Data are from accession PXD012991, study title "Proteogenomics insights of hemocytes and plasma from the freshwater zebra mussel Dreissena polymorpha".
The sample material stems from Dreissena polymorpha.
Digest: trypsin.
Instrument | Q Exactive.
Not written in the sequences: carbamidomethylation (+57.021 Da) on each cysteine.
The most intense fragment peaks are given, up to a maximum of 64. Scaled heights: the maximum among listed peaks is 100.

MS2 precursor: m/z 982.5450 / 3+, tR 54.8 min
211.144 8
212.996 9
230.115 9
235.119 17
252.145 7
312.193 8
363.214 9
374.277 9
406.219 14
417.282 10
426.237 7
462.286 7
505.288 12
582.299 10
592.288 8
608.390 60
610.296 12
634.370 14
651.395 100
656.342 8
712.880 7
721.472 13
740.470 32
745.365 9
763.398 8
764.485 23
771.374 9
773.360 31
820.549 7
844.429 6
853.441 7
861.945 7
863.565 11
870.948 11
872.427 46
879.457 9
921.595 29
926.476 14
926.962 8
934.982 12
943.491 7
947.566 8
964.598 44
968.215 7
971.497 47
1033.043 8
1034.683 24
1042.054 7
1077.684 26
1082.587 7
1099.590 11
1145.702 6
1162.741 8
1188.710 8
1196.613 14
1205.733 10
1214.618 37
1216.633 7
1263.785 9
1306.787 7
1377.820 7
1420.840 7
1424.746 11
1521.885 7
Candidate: VTAGGSHYVVKDPLTNTQITVIPHK[+43.0058]VK
Confidence in the match: strong, 85%
Modified residues: carbamylation on K25
Error: -0.1 ppm
Intensity explained: 69%
Bond coverage: 17 of 26
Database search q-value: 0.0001
Measured neutral mass: 2944.613 Da
Order not fixed by the main ion series: V1-H7, P23-H24, K25-K27
Fragment ions: 211.144 is PL internal, 230.115 is TQ internal, 235.119 is PH internal, 312.193 is PLT internal, 406.219 is PHK[+43.0058] internal, 417.282 is y3, 426.237 is PLTN internal, 505.288 is PHK[+43.0058]V internal, 582.299 is a7, 592.288 is b7-H2O, 610.296 is b7, 634.370 is y5-NH3, 651.395 is y5, 656.342 is b13++, 712.880 is b14++, 745.365 is a8, 763.398 is b15++, 764.485 is y6, 773.360 is b8, 844.429 is a9, 861.945 is b17-H2O++, 870.948 is b17++, 872.427 is b9, 926.476 is b18-NH3++, 934.982 is b18++, 947.566 is y8-NH3, 964.598 is y8, 971.497 is b10, 1033.043 is b20-H2O++, 1042.054 is b20++, 1077.684 is y9, 1082.587 is b21-H2O++, 1099.590 is b11, 1188.710 is y10-NH3, 1196.613 is b12-H2O, 1205.733 is y10, 1214.618 is b12, 1306.787 is y11, 1420.840 is y12, 1424.746 is b14, 1521.885 is y13